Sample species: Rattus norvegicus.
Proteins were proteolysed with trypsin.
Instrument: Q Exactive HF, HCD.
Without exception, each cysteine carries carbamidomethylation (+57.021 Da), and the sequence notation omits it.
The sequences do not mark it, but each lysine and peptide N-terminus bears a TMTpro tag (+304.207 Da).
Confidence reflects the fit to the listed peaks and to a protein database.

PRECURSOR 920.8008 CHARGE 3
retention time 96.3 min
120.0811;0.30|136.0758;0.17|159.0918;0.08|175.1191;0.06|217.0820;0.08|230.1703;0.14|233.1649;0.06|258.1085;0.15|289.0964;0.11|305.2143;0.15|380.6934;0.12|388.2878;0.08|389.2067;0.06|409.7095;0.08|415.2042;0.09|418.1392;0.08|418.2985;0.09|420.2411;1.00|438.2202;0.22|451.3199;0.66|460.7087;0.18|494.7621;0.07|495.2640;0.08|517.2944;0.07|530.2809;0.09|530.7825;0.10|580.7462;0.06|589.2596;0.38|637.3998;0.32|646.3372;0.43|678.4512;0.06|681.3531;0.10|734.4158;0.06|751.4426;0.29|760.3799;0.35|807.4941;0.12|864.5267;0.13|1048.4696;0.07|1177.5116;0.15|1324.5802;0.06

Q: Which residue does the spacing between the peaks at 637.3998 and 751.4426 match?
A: That is a gap of 114.0428, so it matches asparagine (N) (residue mass 114.0429).

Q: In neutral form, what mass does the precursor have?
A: (m/z − 1.00728) × 3 = 2759.381 Da.

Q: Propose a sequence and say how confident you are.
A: DPENCQEFLGSSEVINWK, probability 0.99

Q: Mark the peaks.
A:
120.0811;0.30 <Imm-F>|136.0758;0.17 <?>|159.0918;0.08 <Imm-W>|175.1191;0.06 <?>|217.0820;0.08 <int(SE)>|230.1703;0.14 <?>|233.1649;0.06 <?>|258.1085;0.15 <int(QE)>|289.0964;0.11 <int(CQ)>|305.2143;0.15 <whole tag>|380.6934;0.12 <?>|388.2878;0.08 <?>|389.2067;0.06 <?>|409.7095;0.08 <?>|415.2042;0.09 <?>|418.1392;0.08 <int(CQE)>|418.2985;0.09 <?>|420.2411;1.00 <b1+>|438.2202;0.22 <?>|451.3199;0.66 <y1+>|460.7087;0.18 <?>|494.7621;0.07 <?>|495.2640;0.08 <?>|517.2944;0.07 <b2+>|530.2809;0.09 <?>|530.7825;0.10 <?>|580.7462;0.06 <?>|589.2596;0.38 <?>|637.3998;0.32 <y2+>|646.3372;0.43 <b3+>|678.4512;0.06 <?>|681.3531;0.10 <?>|734.4158;0.06 <y3-NH3+>|751.4426;0.29 <y3+>|760.3799;0.35 <b4+>|807.4941;0.12 <?>|864.5267;0.13 <y4+>|1048.4696;0.07 <b6+>|1177.5116;0.15 <b7+>|1324.5802;0.06 <b8+>

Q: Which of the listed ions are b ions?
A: b1, b2, b3, b4, b6, b7 and b8.